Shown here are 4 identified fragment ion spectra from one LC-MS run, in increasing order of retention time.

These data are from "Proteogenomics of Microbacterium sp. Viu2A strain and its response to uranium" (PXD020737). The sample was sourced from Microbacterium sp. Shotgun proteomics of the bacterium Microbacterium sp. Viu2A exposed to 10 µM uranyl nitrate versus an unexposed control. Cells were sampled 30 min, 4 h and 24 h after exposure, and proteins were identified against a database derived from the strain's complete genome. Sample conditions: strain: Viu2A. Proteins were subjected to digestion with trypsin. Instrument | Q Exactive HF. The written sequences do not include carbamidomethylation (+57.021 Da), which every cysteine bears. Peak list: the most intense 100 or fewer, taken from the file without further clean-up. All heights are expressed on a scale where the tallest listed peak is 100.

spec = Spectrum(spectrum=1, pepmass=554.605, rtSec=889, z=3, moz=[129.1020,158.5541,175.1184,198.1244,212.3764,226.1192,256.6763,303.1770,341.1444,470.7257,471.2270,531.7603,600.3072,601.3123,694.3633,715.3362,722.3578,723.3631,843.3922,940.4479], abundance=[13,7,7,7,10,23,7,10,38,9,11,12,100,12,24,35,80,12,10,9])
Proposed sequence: TERTPHPQDPAEGAR (probable, 90%)
Fragment ions: 175.1184 y1; 198.1244 int. PQ-CO; 226.1192 int. PQ; 303.1770 y3; 341.1444 int. PQD; 470.7257 y9²⁺; 600.3072 y6; 601.3123 y6 13C; 694.3633 a6; 715.3362 y7; 722.3578 b6; 723.3631 b6 13C; 843.3922 y8; 940.4479 y9

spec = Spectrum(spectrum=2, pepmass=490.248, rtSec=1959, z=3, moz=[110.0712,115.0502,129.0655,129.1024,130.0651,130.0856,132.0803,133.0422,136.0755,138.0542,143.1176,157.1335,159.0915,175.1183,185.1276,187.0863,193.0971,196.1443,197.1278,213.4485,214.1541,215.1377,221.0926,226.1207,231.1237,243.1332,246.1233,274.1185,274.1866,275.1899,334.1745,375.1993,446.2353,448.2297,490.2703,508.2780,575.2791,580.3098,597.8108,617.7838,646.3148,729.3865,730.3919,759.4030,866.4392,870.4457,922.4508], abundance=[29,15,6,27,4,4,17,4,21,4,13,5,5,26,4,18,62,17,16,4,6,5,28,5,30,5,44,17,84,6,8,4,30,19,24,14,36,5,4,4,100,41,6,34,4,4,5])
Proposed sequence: SWAEKHPSVGDVR via the M+1 peak (confident, 99%)
Fragment ions: 110.0712 imm. H; 159.0915 imm. W; 175.1183 y1; 246.1233 a2; 274.1185 b2; 274.1866 y2; 275.1899 y2 13C; 375.1993 y10³⁺; 446.2353 y4; 597.8108 y11²⁺; 729.3865 y7; 730.3919 y7 13C; 866.4392 y8

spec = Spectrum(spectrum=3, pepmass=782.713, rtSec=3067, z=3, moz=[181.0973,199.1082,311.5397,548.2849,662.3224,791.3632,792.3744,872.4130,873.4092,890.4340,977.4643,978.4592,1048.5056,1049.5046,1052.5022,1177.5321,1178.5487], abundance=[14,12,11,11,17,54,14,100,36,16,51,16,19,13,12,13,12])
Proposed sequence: GERDTIAEPTVEASVENGTTNR (probable, 90%)
Fragment ions: 181.0973 int. PT-H2O; 199.1082 int. PT; 548.2849 y5; 662.3224 y6; 791.3632 y7; 872.4130 b8; 873.4092 b8 13C; 890.4340 y8; 977.4643 y9; 978.4592 y9 13C; 1048.5056 y10; 1049.5046 y10 13C; 1052.5022 b10-H2O; 1177.5321 y11

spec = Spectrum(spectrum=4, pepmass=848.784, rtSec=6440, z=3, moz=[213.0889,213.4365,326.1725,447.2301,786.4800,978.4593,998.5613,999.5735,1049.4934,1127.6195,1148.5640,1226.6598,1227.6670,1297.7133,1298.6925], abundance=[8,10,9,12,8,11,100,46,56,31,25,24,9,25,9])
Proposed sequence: GLHSEPDLEAVVAVEPDLIISGQR (probable, 90%)
Fragment ions: 213.0889 int. PD; 326.1725 int. PDL; 447.2301 y4; 786.4800 y7; 978.4593 b9; 998.5613 y9; 999.5735 y9 13C; 1049.4934 b10; 1127.6195 y10; 1148.5640 b11; 1226.6598 y11; 1227.6670 y11 13C; 1297.7133 y12